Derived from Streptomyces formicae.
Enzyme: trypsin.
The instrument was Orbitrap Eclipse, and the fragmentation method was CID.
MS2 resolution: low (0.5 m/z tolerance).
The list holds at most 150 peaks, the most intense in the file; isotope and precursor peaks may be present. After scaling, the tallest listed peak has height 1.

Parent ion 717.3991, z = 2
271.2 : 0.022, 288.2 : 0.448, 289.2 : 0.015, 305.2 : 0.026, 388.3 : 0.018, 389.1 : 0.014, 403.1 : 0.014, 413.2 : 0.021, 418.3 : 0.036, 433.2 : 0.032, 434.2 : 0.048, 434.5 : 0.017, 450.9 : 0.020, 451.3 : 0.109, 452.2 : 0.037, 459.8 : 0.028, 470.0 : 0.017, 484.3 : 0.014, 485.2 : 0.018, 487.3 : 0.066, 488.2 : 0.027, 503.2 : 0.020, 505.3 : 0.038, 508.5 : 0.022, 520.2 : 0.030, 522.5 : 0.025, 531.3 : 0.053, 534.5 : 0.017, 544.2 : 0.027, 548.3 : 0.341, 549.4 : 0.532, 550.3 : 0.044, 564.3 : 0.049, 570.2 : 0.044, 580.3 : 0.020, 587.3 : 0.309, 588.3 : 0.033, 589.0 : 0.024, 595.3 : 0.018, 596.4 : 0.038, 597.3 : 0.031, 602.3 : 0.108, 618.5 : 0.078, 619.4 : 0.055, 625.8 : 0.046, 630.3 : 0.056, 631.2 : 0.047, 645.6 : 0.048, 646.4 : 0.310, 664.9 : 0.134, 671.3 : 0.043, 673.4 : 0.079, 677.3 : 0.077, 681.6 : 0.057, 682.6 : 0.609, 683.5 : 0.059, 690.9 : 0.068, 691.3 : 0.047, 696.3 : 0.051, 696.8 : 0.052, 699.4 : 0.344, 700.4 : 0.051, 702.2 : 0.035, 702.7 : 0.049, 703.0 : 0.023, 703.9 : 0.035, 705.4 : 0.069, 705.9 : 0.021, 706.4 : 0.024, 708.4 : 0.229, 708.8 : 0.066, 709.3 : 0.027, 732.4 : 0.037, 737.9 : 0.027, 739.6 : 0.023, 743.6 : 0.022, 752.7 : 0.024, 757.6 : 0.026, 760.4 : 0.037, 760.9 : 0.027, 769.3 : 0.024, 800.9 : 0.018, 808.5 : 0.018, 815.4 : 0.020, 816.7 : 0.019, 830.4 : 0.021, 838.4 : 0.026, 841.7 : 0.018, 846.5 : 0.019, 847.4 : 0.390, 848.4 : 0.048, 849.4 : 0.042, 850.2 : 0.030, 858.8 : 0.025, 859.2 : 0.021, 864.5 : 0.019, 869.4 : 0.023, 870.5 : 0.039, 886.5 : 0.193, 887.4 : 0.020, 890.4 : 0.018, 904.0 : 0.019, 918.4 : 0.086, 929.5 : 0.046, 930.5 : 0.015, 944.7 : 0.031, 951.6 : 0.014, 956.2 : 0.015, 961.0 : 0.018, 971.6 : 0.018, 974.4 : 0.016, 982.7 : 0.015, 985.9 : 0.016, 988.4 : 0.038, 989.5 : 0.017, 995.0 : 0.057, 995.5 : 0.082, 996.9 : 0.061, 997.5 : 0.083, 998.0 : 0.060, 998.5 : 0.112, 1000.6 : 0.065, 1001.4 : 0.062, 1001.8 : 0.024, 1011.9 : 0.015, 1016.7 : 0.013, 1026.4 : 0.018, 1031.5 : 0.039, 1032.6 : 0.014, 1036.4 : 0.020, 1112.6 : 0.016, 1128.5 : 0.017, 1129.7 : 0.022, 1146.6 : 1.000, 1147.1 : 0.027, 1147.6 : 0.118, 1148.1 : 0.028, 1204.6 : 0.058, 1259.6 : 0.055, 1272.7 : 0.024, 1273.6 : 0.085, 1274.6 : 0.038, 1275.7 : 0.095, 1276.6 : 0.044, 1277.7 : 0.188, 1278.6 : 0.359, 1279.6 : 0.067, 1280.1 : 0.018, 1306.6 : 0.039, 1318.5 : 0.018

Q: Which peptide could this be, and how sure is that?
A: [+304.2071]-QDALDAIDLR
Certainty: 99%
Could also be: none found

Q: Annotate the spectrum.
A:
y2	288.2
y5	587.3
y7	815.4
y8	886.5
b1	433.2
b2	548.3
b4	732.4
b5	847.4
b6	918.4
b7	1031.5
b8	1146.6
b9	1259.6
y2-NH3	271.2
y8-NH3	869.4
b2-NH3	531.3
b3-NH3	602.3
b5-NH3	830.4
a2	520.2
p-H2O^2+	708.4
y5 13C	588.3
b5 13C	848.4
y8 13C	887.4
b7 13C	1032.6

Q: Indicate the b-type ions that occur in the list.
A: b1, b2, b4, b5, b6, b7, b8 and b9.

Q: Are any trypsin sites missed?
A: The peptide contains none.

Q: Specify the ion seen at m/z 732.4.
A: m/z 732.4 represents b4, namely the first 4 residues (QDAL), charge 1+.

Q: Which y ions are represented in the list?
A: y2, y5, y7 and y8.